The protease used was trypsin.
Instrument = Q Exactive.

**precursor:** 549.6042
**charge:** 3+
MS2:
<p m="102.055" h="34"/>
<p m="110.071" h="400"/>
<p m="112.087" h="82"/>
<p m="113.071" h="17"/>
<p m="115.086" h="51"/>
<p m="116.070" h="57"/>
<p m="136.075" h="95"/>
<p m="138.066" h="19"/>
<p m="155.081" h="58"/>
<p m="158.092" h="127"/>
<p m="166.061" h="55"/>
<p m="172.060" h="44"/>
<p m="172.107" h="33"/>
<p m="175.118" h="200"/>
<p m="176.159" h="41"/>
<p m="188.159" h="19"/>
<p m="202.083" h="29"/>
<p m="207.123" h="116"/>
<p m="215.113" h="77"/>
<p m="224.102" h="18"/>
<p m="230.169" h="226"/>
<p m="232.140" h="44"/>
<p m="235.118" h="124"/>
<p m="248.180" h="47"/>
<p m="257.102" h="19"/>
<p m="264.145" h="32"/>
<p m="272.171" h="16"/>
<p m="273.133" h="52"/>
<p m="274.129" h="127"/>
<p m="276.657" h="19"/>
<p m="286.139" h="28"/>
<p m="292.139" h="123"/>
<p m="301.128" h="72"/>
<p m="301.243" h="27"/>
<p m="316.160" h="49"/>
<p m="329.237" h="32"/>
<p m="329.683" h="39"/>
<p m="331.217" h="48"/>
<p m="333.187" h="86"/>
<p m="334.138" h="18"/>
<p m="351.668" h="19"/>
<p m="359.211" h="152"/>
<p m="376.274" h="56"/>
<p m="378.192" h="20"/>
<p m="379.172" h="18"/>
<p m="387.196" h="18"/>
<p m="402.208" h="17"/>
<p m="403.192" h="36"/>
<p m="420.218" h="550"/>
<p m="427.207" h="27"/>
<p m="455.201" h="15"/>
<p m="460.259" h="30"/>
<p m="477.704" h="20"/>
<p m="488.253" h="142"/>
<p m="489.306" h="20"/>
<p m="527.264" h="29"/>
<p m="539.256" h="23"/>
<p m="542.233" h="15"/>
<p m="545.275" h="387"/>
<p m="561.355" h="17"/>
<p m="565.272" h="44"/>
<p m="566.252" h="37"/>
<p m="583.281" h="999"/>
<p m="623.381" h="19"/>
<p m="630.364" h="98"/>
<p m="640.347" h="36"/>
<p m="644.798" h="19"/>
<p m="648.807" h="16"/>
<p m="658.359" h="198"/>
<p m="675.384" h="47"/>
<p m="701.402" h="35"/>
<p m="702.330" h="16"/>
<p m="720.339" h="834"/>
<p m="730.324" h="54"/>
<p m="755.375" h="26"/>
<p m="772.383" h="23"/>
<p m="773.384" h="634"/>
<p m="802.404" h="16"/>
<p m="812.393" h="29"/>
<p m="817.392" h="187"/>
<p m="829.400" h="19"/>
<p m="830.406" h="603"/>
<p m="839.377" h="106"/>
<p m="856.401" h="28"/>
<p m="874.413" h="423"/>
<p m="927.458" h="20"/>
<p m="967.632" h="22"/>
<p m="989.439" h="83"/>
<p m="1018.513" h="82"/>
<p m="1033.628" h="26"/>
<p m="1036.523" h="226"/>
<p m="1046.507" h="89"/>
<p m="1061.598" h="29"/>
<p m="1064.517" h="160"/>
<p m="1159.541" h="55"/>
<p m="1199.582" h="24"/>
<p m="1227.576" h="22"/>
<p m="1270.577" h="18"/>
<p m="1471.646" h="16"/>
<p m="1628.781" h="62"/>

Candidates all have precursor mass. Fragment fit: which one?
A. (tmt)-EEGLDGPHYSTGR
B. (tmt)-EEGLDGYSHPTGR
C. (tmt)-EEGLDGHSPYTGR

Choice A, (tmt)-EEGLDGPHYSTGR. Matched b and y ions by option: 20 for A, 14 for B and 14 for C.

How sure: 99%
Assigned peaks: 175.12 [y1 +R], 232.14 [y2 +G], 333.19 [y3 +T], 420.22 [y4 +S], 583.28 [y5 +Y], 720.34 [y6 +H], 817.39 [y7 +P], 874.41 [y8 +G], 989.44 [y9 +D], 1159.54 [y11 +GL], 644.80 [y12^2 +E], 359.21 [b1 +(tmt)-E], 488.25 [b2 +E], 545.28 [b3 +G], 658.36 [b4 +L], 773.38 [b5 +D], 830.41 [b6 +G], 927.46 [b7 +P], 1064.52 [b8 +H], 1227.58 [b9 +Y], 158.09 [y1-NH3], 215.11 [y2-NH3], 316.16 [y3-NH3], 402.21 [y4-H2O], 403.19 [y4-NH3], 565.27 [y5-H2O], 566.25 [y5-NH3], 702.33 [y6-H2O], 351.67 [y6-H2O^2], 856.40 [y8-H2O], 1270.58 [y12-H2O], 527.26 [b3-H2O], 640.35 [b4-H2O], 755.38 [b5-H2O], 812.39 [b6-H2O], 1046.51 [b8-H2O], 648.81 [b10-H2O^2], 331.22 [a1], 460.26 [a2], 630.36 [a4], 1036.52 [a8], 1199.58 [a9], 155.08 [int. GP], 207.12 [int. PH-CO], 235.12 [int. PH], 273.13 [int. HY-CO], 286.14 [int. GLD], 292.14 [int. GPH], 301.13 [int. HY], 455.20 [int. GPHY], 102.06 [Imm-E], 110.07 [Imm-H], 112.09 [Imm-R-NH3], 136.08 [Imm-Y], 230.17 [cleaved tag]